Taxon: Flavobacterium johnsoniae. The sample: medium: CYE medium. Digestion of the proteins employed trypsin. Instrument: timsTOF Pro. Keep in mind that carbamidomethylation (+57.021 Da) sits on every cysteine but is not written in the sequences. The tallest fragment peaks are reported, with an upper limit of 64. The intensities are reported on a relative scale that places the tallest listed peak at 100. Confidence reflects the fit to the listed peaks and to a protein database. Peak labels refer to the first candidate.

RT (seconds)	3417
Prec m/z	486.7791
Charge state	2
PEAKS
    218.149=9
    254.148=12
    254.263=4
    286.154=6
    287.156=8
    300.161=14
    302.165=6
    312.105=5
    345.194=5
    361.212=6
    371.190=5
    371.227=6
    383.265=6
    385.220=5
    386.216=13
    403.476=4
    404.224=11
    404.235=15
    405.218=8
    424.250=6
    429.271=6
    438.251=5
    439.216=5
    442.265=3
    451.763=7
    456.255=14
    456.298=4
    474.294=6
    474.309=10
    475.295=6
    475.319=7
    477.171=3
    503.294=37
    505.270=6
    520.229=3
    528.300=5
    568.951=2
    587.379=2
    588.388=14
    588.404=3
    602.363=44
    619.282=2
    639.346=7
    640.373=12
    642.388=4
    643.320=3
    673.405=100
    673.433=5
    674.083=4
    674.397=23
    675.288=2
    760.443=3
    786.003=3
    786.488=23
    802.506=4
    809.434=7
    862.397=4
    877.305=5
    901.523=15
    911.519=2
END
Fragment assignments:
| m/z | ion |
|---|---|
| 218.149 | y(2) |
| 404.224 | y(3) |
| 503.294 | y(4) |
| 602.363 | y(5) |
| 673.405 | y(6) |
| 786.488 | y(7) |
| 901.523 | y(8) |
| 300.161 | b(3) |
| 371.190 | b(4) |
| 386.216 | y(3)-H2O |
| 286.154 | internal-VW |
| 383.265 | internal-IAVV |
| 385.220 | internal-VVW |
Proposed peptides:
1) ADIAVVWAK (high)
Mods: none
Molecular formula: C46H73N11O12
Monoisotopic mass: 971.5440 Da
Explained intensity: 50%
Bonds covered: 7 of 8
Termini: one end was not made by the enzyme
Order not fixed by the main ion series: A8-K9